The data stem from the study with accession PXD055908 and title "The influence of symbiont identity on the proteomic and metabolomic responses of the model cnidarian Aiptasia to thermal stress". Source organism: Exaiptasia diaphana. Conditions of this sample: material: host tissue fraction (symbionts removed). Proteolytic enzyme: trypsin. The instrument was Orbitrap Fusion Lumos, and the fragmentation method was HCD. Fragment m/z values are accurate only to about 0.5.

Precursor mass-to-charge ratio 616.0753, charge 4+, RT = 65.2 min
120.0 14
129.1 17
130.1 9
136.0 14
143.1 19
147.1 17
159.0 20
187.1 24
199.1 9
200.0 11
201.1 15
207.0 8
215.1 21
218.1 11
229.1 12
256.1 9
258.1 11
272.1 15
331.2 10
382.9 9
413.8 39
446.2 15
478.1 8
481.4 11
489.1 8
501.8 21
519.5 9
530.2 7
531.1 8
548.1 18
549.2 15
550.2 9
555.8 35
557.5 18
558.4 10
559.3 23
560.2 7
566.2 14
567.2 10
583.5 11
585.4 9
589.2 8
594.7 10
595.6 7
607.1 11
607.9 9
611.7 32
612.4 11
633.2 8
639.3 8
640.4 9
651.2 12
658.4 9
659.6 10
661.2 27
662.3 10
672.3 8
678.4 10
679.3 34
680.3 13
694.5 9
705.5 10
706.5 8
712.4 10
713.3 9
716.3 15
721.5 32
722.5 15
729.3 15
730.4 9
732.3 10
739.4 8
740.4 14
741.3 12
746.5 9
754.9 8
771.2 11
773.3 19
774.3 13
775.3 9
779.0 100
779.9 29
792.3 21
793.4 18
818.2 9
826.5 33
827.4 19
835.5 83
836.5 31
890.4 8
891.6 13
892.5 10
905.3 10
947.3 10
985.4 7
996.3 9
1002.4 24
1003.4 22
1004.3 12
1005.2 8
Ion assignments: {"y_1 +K": 147.1, "y_2 +A": 218.1, "y_3 +L": 331.2, "y_4 +F": 478.1, "y_6 +YA": 712.4, "y_12^2": 721.5, "y_13^2 +D": 779.0, "y_14^2 +L": 835.5, "b_5": 566.2, "b_6 +L": 679.3, "b_7 +L": 792.3, "y_1-18": 129.1, "y_14-18^2": 826.5, "a_2": 215.1, "F immonium": 120.0, "Y immonium": 136.0, "b_6 13C": 680.3}
ID: ELHADLLLDSNRKDEYAFLAK
ID confidence: 99%
Modifications: none
Molecular formula: C110H173N29O35
Explained intensity: 29%
Observed mass: 2460.272 Da
Order not fixed by the main ion series: E1-D5, S10-E15, Y16-A17